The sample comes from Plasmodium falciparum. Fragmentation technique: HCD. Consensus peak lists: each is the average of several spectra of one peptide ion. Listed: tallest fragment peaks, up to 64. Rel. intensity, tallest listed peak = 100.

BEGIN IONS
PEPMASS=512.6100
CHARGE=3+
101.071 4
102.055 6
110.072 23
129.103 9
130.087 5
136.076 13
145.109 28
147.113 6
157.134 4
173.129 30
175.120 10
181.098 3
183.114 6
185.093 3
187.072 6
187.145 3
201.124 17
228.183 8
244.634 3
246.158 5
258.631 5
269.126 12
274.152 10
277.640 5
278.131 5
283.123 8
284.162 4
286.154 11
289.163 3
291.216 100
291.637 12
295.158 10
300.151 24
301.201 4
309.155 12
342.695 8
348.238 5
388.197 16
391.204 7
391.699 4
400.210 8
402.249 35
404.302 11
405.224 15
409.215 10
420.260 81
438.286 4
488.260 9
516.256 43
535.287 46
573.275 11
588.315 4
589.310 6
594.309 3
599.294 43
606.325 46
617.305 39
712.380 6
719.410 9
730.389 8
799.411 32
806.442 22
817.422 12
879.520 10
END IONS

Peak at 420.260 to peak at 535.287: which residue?
The interval measures 115.027 and matches aspartate (D), residue mass 115.027.

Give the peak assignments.
y_1 (291.216), y_2 (420.260), y_3 (535.287), y_4 (606.325), y_5 (719.410), y_6 (806.442), b_1 (274.152), b_2 (388.197), b_3 (516.256), b_4 (617.305), b_5 (730.389), b_6 (817.422), y_2-H2O (402.249), y_4-H2O (588.315), b_4-H2O (599.294), b_5-H2O (712.380), b_6-H2O (799.411), a_1 (246.158), a_3 (488.260), a_4 (589.310), internal IS-CO (173.129), internal IS-H2O (183.114), internal AD (187.072), internal IS (201.124), immonium Q (101.071), immonium E (102.055), intact tag (145.109)

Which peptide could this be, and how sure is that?
[iTRAQ4plex]-ENQTISLADEK[iTRAQ4plex]
Confidence: 99%

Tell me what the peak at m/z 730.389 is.
What appears at m/z 730.389 is b_5, namely the first 5 residues (ENQTI), charge 1+.